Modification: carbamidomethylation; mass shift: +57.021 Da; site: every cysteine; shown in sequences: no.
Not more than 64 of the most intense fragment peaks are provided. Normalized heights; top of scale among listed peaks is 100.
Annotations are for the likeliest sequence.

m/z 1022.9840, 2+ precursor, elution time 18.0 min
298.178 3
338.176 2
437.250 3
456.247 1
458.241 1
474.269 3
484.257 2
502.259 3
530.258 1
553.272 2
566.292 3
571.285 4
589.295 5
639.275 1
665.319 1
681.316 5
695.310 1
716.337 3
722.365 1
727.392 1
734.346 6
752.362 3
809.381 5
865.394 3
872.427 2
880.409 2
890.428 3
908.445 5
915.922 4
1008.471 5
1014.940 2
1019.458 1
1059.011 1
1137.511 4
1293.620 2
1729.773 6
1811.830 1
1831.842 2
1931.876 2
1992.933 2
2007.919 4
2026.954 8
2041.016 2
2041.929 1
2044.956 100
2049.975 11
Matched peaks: 338.176 -> y2, 437.250 -> y3, 566.292 -> y4, 681.316 -> y5, 880.409 -> y7, 1008.471 -> y8, 1137.511 -> y9, 1293.620 -> y11, 1729.773 -> y14, 865.394 -> y14++, 915.922 -> y15++, 1931.876 -> y16, 502.259 -> b4, 589.295 -> b5, 752.362 -> b6, 809.381 -> b7, 908.445 -> b8, 298.178 -> b3-H2O, 484.257 -> b4-H2O, 571.285 -> b5-H2O, 734.346 -> b6-H2O, 890.428 -> b8-H2O, 474.269 -> a4, 2044.956 -> p
Proposed sequence: ITTWSYGVEQAQDEVYR [secure, 99%]
Modified residues: none; Molecular formula: C91H133N23O31; Precursor error: -0.2 ppm; Matched intensity: 78%; Backbone bonds with an ion: 14 of 16

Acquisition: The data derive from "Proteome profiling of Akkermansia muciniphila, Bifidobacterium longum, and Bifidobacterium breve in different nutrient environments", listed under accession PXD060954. Sample source (organism): Akkermansia muciniphila ATCC BAA-835. Sample conditions: strain: ATCC BAA-835; treatment: monoculture; medium: BHI base medium; material: cell pellet; time: 24 h. Proteolytic enzyme: trypsin. Note that the instrument was timsTOF Pro.